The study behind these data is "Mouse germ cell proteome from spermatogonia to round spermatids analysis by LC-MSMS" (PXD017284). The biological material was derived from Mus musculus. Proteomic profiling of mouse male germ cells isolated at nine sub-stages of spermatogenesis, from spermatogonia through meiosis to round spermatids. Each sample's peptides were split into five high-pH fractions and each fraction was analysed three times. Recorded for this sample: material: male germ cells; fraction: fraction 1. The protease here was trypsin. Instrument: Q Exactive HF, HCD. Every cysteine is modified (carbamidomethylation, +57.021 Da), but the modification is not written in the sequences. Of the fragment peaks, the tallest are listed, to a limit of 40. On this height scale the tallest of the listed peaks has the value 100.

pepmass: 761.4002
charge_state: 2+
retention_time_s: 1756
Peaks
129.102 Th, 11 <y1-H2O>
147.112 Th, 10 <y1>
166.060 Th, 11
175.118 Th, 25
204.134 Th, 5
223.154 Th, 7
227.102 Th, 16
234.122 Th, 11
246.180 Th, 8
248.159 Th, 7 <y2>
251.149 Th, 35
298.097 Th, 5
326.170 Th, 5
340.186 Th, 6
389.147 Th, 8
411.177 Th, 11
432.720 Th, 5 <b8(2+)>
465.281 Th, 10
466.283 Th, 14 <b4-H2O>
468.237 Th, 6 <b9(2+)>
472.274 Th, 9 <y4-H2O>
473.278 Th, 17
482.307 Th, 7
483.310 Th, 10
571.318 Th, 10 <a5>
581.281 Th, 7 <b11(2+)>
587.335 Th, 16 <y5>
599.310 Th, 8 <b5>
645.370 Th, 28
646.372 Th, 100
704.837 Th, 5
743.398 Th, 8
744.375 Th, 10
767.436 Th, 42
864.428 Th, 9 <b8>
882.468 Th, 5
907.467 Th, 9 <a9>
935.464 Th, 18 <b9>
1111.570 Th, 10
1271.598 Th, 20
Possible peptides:
1. VDRLDGAHAPELTK (0.90)
PTMs: none | Monoisotopic mass: 1520.7947 Da | Precursor error: -5.8 ppm | Bond coverage: 6 of 13 | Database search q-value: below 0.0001 | Species: Mus musculus